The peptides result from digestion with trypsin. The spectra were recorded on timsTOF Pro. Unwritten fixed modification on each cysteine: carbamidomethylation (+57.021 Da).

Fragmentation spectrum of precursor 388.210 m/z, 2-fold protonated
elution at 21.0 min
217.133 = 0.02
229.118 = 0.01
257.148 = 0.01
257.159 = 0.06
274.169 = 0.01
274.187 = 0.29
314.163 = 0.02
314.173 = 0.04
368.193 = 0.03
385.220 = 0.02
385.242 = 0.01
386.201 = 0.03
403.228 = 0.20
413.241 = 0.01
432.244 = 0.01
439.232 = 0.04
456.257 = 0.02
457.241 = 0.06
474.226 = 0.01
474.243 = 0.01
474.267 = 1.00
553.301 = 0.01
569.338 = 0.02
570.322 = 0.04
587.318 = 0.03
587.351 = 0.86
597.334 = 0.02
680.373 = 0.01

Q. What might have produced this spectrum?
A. GMIAEVR [99%]

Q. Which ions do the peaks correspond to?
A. 229.118 (int(EV)), 257.159 (y_2-NH3), 274.187 (y_2), 314.173 (int(IAE)), 385.220 (y_3-H2O), 386.201 (y_3-NH3), 403.228 (y_3), 413.241 (int(IAEV)), 456.257 (y_4-H2O), 457.241 (y_4-NH3), 474.267 (y_4), 569.338 (y_5-H2O), 570.322 (y_5-NH3), 587.351 (y_5)

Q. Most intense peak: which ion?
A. The signal at m/z 474.267 is annotated y_4: the last 4 residues (AEVR), charge 1+.